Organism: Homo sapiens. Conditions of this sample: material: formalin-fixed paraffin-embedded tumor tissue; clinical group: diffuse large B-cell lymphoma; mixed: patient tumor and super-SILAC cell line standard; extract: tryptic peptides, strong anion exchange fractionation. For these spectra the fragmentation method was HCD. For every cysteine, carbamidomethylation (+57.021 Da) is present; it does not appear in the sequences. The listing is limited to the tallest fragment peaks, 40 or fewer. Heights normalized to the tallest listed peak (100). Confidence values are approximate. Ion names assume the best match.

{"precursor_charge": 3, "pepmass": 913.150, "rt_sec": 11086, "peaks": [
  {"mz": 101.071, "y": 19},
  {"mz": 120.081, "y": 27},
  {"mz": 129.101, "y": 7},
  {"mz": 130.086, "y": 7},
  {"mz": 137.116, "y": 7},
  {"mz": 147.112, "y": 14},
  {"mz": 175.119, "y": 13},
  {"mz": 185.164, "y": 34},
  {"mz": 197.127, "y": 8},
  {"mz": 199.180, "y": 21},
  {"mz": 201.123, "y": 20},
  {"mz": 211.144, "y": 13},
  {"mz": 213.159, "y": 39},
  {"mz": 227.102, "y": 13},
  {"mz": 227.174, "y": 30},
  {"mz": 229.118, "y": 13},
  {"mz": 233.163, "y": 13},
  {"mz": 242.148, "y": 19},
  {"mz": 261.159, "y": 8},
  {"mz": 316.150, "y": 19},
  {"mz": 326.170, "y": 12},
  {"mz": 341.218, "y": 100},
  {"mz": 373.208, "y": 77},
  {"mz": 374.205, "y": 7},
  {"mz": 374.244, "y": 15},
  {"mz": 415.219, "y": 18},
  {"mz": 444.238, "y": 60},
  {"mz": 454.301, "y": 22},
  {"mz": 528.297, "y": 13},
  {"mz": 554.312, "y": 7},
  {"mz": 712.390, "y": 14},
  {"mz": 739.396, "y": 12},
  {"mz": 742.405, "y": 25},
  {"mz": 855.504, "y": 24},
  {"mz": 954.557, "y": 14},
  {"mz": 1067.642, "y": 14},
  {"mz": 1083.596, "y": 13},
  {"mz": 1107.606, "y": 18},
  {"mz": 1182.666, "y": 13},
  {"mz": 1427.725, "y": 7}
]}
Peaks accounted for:
m/z 147.112: y1
m/z 373.208: y3
m/z 444.238: y4
m/z 742.405: y7
m/z 954.557: y9
m/z 1083.596: y10
m/z 1427.725: y13
m/z 213.159: b2
m/z 341.218: b3
m/z 454.301: b4
m/z 129.101: y1-H2O
m/z 130.086: y1-NH3
m/z 185.164: a2
m/z 201.123: internal SI
m/z 211.144: internal LP
m/z 227.102: internal PE
m/z 229.118: internal LD
m/z 242.148: internal QL
m/z 316.150: internal LDS
m/z 326.170: internal PLD
m/z 101.071: imm(Q)
Call: LVQLPLDSENSINTEEVINAIAPEK via the M+1 peak
P(correct): 90%
Calculated mass: 2735.4229 Da | Backbone bonds with an ion: 10 of 24 | From protein: C-1-tetrahydrofolate synthase, cytoplasmic (MTHFD1, P11586) | Protein positions: 98-122 | Observed mass: 2736.428 Da (M+1 peak) | Order not shown by the fragments: L1-V2, P5-I12, N13-E15, V17-I18, N19-I21, P23-E24